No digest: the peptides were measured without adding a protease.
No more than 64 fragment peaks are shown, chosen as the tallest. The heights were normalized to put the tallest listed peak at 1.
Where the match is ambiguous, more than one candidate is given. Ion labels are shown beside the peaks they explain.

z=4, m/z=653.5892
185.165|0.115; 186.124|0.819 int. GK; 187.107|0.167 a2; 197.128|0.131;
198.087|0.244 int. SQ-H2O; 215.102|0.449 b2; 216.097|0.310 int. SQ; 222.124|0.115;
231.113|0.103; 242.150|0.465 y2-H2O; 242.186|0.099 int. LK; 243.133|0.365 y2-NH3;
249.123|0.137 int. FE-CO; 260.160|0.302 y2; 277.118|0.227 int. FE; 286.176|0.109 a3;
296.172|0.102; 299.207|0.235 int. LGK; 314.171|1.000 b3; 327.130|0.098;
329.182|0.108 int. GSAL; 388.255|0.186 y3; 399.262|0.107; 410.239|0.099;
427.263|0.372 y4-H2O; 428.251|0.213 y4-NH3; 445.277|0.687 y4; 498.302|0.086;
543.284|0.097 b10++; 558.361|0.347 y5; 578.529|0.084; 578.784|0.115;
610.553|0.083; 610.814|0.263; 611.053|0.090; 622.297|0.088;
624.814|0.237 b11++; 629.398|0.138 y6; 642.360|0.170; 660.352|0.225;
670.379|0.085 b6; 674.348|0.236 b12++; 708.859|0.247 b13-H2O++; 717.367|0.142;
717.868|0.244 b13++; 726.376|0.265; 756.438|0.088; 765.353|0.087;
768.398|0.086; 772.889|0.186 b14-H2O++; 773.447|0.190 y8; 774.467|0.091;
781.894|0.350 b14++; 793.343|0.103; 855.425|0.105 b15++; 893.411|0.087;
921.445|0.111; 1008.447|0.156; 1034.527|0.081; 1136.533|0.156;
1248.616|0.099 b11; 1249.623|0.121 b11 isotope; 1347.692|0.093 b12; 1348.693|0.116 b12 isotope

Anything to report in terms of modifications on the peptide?
Negative.

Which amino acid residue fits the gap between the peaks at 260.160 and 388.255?
Delta = 128.095; match: lysine (K) (residue mass 128.095).

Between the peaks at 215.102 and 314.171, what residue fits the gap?
Observed 99.069, residue mass 99.068, matched to valine (V).

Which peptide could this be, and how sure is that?
VDVLKDSGRDYVSQFEGSALGKQL - 0.99

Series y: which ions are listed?
y2, y3, y4, y5, y6 and y8.

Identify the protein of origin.
Apolipoprotein A-I (APOA1, P02647), residues 43 to 66.

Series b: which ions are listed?
b2, b3, b6, b10, b11, b12, b13, b14 and b15.

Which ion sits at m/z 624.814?
m/z 624.814 is due to b11++, that is, the first 11 residues (VDVLKDSGRDY), charge 2+.